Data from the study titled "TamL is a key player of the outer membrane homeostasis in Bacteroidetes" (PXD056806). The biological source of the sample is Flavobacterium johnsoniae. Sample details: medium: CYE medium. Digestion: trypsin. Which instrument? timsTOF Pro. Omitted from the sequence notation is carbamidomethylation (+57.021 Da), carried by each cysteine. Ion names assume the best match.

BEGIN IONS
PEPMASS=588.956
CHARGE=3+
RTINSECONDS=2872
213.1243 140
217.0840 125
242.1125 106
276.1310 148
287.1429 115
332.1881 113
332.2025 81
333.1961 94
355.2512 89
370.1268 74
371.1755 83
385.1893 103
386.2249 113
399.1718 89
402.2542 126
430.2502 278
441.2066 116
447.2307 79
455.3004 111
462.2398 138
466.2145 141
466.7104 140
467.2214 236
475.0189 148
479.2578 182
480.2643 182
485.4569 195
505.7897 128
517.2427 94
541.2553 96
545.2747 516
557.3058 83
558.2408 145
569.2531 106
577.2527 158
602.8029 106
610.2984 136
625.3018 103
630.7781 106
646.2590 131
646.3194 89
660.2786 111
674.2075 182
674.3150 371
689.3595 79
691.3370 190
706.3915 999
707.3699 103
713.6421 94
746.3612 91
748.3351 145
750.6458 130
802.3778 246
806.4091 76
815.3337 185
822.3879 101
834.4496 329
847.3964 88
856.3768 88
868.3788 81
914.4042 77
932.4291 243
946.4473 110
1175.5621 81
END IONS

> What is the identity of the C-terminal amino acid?
That is lysine (K).

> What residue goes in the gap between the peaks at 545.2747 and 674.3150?
Taking the difference yields 129.0403, in agreement with glutamate (E), residue mass 129.0426.

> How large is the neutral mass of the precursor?
A neutral mass of 1763.846 Da follows from (m/z − 1.00728) × 3.

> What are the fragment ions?
332.1881	y3
479.2578	y4
706.3915	y6
834.4496	y7
430.2502	b4
545.2747	b5
674.3150	b6
802.3778	b7
466.2145	b8++
462.2398	y4-NH3
689.3595	y6-NH3
914.4042	b8-NH3
402.2542	a4
646.3194	a6

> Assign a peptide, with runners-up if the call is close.
KMGIDEQEQNLFGQK (prob. 99%)